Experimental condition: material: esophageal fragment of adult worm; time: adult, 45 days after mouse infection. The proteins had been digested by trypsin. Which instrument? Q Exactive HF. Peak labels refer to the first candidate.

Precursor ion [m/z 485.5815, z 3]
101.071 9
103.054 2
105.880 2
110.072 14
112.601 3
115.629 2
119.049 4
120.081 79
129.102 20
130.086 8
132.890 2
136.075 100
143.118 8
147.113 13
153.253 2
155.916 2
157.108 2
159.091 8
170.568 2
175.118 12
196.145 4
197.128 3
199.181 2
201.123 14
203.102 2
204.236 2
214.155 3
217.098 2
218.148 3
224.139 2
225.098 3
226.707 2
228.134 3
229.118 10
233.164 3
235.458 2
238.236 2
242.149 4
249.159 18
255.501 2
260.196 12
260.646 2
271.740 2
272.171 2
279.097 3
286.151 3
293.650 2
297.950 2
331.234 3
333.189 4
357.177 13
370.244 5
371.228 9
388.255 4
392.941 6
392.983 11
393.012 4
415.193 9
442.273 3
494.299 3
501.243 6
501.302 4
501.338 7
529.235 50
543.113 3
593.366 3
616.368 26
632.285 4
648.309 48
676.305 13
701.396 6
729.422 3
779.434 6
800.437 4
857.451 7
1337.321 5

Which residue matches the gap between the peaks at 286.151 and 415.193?
The match is glutamate (E): gap 129.042, residue mass 129.043.

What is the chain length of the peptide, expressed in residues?
11 residues long.

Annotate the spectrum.
147.113 y(1) +K
260.196 y(2) +L
388.255 y(3) +Q
501.338 y(4) +I
616.368 y(5) +D
779.434 y(6) +Y
286.151 b(2) +RE
415.193 b(3) +E
529.235 b(4) +N
676.305 b(5) +F
129.102 y(1)-H2O
130.086 y(1)-NH3
370.244 y(3)-H2O
371.228 y(3)-NH3
501.243 a(4)
648.309 a(5)
201.123 internal DI-CO
214.155 internal IQ-CO
229.118 internal DI
242.149 internal IQ
279.097 internal YD
357.177 internal DIQ
101.071 imm. Q
120.081 imm. F
136.075 imm. Y

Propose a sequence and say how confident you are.
REENFYDIQLK (99%)
Probable co-eluting peptide: KTVTAM[+15.9949]DVVYALK/3 at m/z 485.60, with y(3) 331.234, y(4) 494.299, b(5) 501.302, y(5) 593.366